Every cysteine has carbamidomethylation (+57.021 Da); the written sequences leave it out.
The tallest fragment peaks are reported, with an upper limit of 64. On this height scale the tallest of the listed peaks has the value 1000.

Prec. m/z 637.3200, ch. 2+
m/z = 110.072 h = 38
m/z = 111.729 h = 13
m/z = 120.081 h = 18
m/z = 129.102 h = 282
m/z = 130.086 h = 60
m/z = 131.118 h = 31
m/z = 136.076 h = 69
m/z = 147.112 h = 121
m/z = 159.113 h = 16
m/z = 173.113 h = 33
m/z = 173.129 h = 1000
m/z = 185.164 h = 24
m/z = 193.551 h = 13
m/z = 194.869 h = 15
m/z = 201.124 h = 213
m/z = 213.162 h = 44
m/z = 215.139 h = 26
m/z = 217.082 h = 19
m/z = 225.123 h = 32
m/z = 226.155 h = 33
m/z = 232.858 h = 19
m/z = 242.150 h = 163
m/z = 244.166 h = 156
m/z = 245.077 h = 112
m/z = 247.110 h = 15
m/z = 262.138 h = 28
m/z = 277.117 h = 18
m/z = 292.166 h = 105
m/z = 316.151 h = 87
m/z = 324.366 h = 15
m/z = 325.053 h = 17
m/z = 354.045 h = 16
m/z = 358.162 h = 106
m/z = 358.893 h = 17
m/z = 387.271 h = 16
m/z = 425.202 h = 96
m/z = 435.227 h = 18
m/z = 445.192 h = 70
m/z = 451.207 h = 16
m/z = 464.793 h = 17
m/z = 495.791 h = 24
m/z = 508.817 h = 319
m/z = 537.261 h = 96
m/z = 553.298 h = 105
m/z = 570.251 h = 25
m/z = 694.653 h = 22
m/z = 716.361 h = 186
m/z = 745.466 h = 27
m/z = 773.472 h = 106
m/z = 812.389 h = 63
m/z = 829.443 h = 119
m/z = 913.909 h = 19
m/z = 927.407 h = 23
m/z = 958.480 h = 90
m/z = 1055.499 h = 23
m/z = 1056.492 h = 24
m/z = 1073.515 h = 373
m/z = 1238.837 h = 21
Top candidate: SIDEIYKYDK, 99%
Modified residues: none | Chemical formula: C58H88N12O20 | Error: +1.3 ppm | Explained intensity: 70% | Cleavages seen: 8 of 9 | Protein match: COP9 signalosome complex subunit 5 (COPS5, Q92905) | Residues whose order the peaks leave open: S1-I2
Annotated peaks: y(1) +K at 147.112; y(2) +D at 262.138; y(3) +Y at 425.202; y(4) +K at 553.298; y(5) +Y at 716.361; y(6) +I at 829.443; y(7) +E at 958.480; y(8) +D at 1073.515; y(8)²⁺ at 537.261; b(2) +SI at 201.124; b(3) +D at 316.151; b(4) +E at 445.192; y(1)-H2O at 129.102; y(1)-NH3 at 130.086; y(8)-H2O at 1055.499; y(8)-NH3 at 1056.492; a(2) at 173.129; int. DE-CO at 217.082; int. DE at 245.077; int. YK at 292.166; int. IDE at 358.162; int. YKYD at 570.251; immonium Y at 136.076

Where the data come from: This one is from Homo sapiens. Experimental condition: strain: SUP-B15; material: cells; extract: HLA class I bound peptides (immunoprecipitation); method: Q Exactive. MS/MS fragmentation: HCD.